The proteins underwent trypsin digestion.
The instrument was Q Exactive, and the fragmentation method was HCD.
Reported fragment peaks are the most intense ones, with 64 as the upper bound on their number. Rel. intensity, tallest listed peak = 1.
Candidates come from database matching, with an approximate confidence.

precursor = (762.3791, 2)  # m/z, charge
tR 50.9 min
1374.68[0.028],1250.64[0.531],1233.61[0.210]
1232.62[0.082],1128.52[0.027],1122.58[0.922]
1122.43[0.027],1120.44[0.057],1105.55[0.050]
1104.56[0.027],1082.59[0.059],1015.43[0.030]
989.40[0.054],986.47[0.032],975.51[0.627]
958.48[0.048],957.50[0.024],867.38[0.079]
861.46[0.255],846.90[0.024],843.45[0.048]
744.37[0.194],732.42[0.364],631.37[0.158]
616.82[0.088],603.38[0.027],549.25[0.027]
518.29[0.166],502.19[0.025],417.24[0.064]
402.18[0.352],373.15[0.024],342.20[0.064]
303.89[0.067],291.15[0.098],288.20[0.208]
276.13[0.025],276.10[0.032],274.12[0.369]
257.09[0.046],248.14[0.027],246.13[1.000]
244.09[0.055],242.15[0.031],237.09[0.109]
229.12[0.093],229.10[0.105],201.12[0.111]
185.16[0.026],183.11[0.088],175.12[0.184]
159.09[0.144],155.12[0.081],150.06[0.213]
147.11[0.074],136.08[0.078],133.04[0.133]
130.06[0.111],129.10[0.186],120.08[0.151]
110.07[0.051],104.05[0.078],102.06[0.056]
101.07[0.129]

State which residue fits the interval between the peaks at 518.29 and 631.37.
Gap: 113.08 | Match: leucine or isoleucine (L/I) | Residue mass: 113.08

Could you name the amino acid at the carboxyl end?
Arginine (R)

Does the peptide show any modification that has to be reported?
Yes, it bears carbamidomethylation on C1.

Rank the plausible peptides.
1) C[+57.0215]LQFNETLTELR 0.99

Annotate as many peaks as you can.
175.12 [y(1)] | 288.20 [y(2)] | 417.24 [y(3)] | 518.29 [y(4)] | 631.37 [y(5)] | 732.42 [y(6)] | 861.46 [y(7)] | 975.51 [y(8)] | 1122.58 [y(9)] | 1250.64 [y(10)] | 274.12 [b(2)] | 402.18 [b(3)] | 549.25 [b(4)] | 843.45 [y(7)-H2O] | 957.50 [y(8)-H2O] | 958.48 [y(8)-NH3] | 1104.56 [y(9)-H2O] | 1105.55 [y(9)-NH3] | 1232.62 [y(10)-H2O] | 1233.61 [y(10)-NH3] | 616.82 [y(10)-H2O 2+] | 133.04 [a(1)] | 246.13 [a(2)] | 242.15 [internal LQ] | 244.09 [internal NE] | 248.14 [internal QF-CO] | 276.13 [internal QF] | 101.07 [imm. Q] | 102.06 [imm. E] | 120.08 [imm. F]

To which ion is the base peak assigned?
At m/z 246.13 the ion is a(2), which denotes the first 2 residues (CL), charge 1+, minus CO.

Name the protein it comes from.
Leiomodin-3 (LMOD3, Q0VAK6), residues 333 to 344.

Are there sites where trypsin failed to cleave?
There are none.